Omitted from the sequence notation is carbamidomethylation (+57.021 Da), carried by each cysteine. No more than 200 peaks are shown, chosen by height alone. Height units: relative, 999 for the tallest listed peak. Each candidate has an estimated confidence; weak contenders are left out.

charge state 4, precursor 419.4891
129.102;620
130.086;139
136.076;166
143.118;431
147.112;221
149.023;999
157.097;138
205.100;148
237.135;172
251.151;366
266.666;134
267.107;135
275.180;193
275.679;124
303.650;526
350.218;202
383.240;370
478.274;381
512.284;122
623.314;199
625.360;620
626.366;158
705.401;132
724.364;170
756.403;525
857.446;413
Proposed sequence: VLHQVAGLTMLEHVK [almost certain, 99%]
Monoisotopic mass: 1673.9287 Da | Mass error: -0.8 ppm | Matched intensity: 59% | Bonds covered: 9 of 14 | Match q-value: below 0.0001 | Species: Streptococcus mutans | Neutral mass: 1673.927 Da | Order not fixed by the main ion series: V1-H3, V5-G7, H13-V14
Marked peaks:
m/z 129.102: y1-H2O
m/z 130.086: y1-NH3
m/z 147.112: y1
m/z 237.135: int(HV)
m/z 251.151: int(LH)
m/z 267.107: int(EH)
m/z 350.218: b3
m/z 383.240: y3
m/z 478.274: b4
m/z 512.284: y4
m/z 625.360: y5
m/z 626.366: y5 isotope
m/z 705.401: b7
m/z 756.403: y6
m/z 857.446: y7

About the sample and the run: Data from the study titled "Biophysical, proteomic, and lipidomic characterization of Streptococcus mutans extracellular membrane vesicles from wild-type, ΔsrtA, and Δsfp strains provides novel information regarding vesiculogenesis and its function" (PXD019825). Derived from Streptococcus mutans serotype C. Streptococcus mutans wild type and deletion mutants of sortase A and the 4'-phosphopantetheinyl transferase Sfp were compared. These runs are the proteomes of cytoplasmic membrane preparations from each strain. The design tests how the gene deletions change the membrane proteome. Recorded for this sample: material: cytoplasmic membrane; medium: Terleckyj defined medium; genotype: sfp deletion. Cleavage enzyme: trypsin. Which instrument? Q Exactive HF.